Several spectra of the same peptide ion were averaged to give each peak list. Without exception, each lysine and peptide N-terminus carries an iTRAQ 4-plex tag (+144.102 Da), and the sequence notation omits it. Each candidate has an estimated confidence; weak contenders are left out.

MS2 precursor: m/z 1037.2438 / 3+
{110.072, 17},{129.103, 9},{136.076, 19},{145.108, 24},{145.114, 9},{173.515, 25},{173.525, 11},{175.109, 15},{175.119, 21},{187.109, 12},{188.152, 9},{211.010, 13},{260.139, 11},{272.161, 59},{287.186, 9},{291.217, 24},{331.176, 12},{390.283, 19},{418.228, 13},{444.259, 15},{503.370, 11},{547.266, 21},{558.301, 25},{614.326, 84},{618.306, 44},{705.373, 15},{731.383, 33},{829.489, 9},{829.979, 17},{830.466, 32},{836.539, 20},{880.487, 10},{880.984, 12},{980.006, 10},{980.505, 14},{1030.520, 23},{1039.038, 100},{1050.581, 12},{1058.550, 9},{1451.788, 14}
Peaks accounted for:
* 175.12 = y1 +R
* 614.33 = y5
* 1451.79 = y13
* 287.19 = b2 +AA
* 418.23 = b3 +M
* 547.27 = b4 +E
* 618.31 = b5 +A
* 731.38 = b6 +L
* 830.47 = b7 +V
* 1058.55 = b9 +VE
* 829.98 = b13++
* 188.15 = a1
* 145.11 = tag ion
Peptide: AAMEALVVEVTKQPAIISQLDPVNER
Chance of being right: 0.90
Explained intensity: 38%

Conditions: The analysed material came from Plasmodium falciparum. MS/MS fragmentation: HCD.